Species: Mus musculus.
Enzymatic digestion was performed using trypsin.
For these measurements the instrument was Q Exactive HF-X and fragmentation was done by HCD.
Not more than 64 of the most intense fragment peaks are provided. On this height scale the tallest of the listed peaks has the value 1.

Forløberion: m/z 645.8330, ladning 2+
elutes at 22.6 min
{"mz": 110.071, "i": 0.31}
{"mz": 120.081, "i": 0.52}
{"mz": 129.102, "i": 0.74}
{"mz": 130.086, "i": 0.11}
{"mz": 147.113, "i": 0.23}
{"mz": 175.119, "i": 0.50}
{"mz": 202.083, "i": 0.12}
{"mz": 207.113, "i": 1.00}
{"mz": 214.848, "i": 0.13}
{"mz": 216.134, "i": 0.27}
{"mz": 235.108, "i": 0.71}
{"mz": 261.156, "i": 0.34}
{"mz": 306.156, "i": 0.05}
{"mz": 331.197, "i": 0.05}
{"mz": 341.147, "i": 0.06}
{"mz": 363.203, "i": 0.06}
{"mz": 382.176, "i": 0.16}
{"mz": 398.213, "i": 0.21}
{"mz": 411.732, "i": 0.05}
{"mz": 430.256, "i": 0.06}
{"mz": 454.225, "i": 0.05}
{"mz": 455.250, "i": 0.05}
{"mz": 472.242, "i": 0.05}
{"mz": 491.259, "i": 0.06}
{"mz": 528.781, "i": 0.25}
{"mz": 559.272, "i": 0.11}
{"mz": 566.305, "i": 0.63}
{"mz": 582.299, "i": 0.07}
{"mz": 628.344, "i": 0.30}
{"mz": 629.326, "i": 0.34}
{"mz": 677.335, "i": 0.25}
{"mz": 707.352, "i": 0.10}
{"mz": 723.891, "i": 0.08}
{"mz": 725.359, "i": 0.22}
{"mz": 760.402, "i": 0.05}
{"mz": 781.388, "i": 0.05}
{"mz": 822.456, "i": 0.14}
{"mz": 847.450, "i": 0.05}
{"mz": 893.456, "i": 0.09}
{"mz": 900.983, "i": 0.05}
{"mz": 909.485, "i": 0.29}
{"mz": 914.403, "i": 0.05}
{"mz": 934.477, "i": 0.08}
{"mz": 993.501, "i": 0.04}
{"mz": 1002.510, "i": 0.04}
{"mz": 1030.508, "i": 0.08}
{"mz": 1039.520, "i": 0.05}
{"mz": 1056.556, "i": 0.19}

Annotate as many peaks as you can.
imm(H) at 110.071, imm(F) at 120.081, y1-H2O+ at 129.102, y1-NH3+ at 130.086, y1+ at 147.113, a2+ at 207.113, internal SK at 216.134, b2+ at 235.108, y2+ at 261.156, internal PAH at 306.156, internal FSK at 363.203, b3+ at 382.176, y3+ at 398.213, y7++ at 411.732, y8++ at 455.250, internal FSKQ at 491.259, y9++ at 528.781, y5+ at 566.305, y6-NH3+ at 677.335, b6-H2O+ at 707.352, b6+ at 725.359, y7+ at 822.456, b8+ at 893.456, y8+ at 909.485, a9+ at 1002.510, b9+ at 1030.508, y9-NH3+ at 1039.520, y9+ at 1056.556

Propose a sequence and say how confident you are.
{"SFFSKQPAHNK": 0.99}

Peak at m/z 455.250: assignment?
Ion y8++ is the peak at m/z 455.250: the last 8 residues (SKQPAHNK), charge 2+.

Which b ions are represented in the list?
b2, b3, b6, b8 and b9.

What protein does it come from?
Signal-induced proliferation-associated 1-like protein 3 (Sipa1l3, G3X9J0), residues 1438 to 1448.

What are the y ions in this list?
y1, y2, y3, y5, y7, y8 and y9.